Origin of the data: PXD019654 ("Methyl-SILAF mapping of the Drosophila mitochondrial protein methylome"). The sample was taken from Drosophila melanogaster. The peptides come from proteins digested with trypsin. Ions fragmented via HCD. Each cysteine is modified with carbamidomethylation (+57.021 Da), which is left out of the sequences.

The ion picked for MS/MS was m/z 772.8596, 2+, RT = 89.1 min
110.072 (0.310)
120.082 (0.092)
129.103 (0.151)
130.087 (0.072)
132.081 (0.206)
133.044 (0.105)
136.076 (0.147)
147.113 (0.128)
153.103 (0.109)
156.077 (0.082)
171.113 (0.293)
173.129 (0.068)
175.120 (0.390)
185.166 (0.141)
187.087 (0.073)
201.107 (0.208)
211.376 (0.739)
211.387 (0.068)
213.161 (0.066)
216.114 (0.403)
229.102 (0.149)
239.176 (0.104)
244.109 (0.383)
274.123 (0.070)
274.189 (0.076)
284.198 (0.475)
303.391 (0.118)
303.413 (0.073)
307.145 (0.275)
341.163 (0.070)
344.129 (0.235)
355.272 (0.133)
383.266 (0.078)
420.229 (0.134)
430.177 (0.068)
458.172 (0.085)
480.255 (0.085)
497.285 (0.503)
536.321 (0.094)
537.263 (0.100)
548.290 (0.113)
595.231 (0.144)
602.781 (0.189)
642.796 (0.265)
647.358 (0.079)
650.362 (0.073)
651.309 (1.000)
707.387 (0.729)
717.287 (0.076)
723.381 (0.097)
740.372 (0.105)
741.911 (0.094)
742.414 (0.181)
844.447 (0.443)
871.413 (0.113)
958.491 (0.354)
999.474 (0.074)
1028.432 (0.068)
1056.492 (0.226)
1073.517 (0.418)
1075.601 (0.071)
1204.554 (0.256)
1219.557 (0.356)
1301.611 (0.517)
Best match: GWPMDNHGNYVVR
Estimated confidence: 99%
Molecular formula: C68H97N21O19S | Matched intensity: 55% | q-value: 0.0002 | Residues the ladder does not order: G1-W2, Y10-V11
Ions assigned: 110.072 immonium H, 136.076 immonium Y, 175.120 y1, 201.107 int. PM-CO, 216.114 a2, 229.102 int. PM, 244.109 b2, 274.189 y2, 341.163 b3, 344.129 int. PMD, 458.172 int. PMDN, 536.321 y4, 537.263 y9++, 595.231 int. PMDNH, 602.781 y10++, 642.796 y11-NH3++, 650.362 y5, 651.309 y11++, 707.387 y6, 844.447 y7, 958.491 y8, 1056.492 y9-NH3, 1073.517 y9, 1204.554 y10, 1301.611 y11